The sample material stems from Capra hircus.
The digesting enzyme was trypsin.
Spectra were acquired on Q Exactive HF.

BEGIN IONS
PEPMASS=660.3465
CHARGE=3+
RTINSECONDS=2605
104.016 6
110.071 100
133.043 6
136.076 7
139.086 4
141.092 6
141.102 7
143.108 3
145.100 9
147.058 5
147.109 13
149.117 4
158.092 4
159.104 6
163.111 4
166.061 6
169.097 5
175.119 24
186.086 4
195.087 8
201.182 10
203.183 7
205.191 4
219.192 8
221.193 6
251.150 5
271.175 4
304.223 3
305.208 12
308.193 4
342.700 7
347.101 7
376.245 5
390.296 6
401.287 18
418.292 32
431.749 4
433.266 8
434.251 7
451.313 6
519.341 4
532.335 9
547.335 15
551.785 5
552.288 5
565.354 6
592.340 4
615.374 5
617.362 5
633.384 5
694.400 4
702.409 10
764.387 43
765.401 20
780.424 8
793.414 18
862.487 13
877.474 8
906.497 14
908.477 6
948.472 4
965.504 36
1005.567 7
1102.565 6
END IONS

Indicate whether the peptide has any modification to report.
Yes: an iTRAQ 8-plex tag on the N-terminus and propionamide on C2.

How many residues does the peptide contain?
Residue count: 14.

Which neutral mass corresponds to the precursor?
It comes to 1978.018 Da, via (m/z − 1.00728) × 3.

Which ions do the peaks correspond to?
ion	m/z
y1 +R	175.119
y3 +LL	401.287
y5 +TD	617.362
y6 +Y	780.424
y7 +Q	908.477
y8 +G	965.504
y9 +H	1102.565
y9^2+	551.785
b1 +(itraq8)-I	418.292
b2 +C(pam)	592.340
b4 +GD	764.387
b5 +I	877.474
y1-NH3	158.092
y2-NH3	271.175
y8-NH3	948.472
GQ internal	186.086
HG internal	195.087
IH internal	251.150
C(pam)GD internal	347.101
imm(H)	110.071
imm(Y)	136.076
y9^2+ M+1	552.288

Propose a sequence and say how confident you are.
1) (itraq8)-IC(pam)GDIHGQYTDLLR, probability 0.90

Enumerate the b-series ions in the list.
b1, b2, b4 and b5.

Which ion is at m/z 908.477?
The peak at m/z 908.477 is the ion y7, which here means the last 7 residues (QYTDLLR), charge 1+.

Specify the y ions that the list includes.
y1, y3, y5, y6, y7, y8 and y9.

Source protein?
Serine/threonine-protein phosphatase (A0A8C2P5A1), residues 60 to 73 (shared; other genes: 7).